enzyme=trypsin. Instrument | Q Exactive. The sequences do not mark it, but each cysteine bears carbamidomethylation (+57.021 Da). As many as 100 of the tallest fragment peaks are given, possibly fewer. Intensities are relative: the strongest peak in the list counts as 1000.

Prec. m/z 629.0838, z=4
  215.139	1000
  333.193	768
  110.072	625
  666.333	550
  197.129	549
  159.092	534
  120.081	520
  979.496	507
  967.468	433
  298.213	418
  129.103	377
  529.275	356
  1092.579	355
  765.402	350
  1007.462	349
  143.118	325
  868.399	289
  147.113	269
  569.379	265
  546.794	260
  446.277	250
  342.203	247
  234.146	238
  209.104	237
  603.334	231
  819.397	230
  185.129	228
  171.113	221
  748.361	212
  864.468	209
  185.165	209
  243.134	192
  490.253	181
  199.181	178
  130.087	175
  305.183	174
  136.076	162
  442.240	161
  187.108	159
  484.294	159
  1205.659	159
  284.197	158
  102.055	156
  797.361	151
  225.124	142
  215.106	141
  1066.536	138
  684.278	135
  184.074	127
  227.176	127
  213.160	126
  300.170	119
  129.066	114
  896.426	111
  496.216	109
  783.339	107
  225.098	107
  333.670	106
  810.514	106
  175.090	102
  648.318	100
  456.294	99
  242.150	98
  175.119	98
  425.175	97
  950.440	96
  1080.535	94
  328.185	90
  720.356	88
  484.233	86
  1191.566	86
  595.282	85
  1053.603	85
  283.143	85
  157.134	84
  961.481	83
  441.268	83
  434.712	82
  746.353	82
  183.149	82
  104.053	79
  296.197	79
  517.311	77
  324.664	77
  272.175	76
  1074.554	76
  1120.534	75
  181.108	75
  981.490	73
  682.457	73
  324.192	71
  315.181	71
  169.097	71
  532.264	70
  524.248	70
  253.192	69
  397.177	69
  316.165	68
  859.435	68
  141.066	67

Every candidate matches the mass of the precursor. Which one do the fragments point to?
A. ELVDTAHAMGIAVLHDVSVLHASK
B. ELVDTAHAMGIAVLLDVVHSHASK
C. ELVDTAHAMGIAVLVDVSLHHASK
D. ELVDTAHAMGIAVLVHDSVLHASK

B fits best.

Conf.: 99%
Fragment matches: 215.14 -> a2, 110.07 -> H immonium, 666.33 -> y6, 979.50 -> y9, 129.10 -> y1-H2O, 529.28 -> y5, 1092.58 -> y10, 765.40 -> y7, 1007.46 -> b10-H2O, 143.12 -> internal-GI-CO, 147.11 -> y1, 546.79 -> y10++, 342.20 -> b3, 234.15 -> y2, 209.10 -> internal-AH, 603.33 -> y11++, 819.40 -> b8-H2O, 185.13 -> internal-IA, 171.11 -> internal-GI, 748.36 -> b7-H2O, 864.47 -> y8, 185.17 -> internal-LV-CO, 243.13 -> b2, 490.25 -> y9++, 199.18 -> internal-LL-CO, 130.09 -> y1-NH3, 305.18 -> y3, 442.24 -> y4, 1205.66 -> y11, 284.20 -> internal-IAV, 102.06 -> a1, 225.12 -> b2-H2O, 227.18 -> internal-LL, 213.16 -> internal-LV, 225.10 -> internal-HS, 333.67 -> y6++, 648.32 -> y6-H2O, 242.15 -> internal-GIA, 425.18 -> internal-DTAH, 950.44 -> b9-H2O, 328.19 -> internal-LVD, 157.13 -> internal-IA-CO, 961.48 -> y9-H2O, 441.27 -> internal-VLLD, 104.05 -> M immonium, 324.66 -> y6-H2O++, 1120.53 -> b11-H2O, 181.11 -> internal-AH-CO, 324.19 -> b3-H2O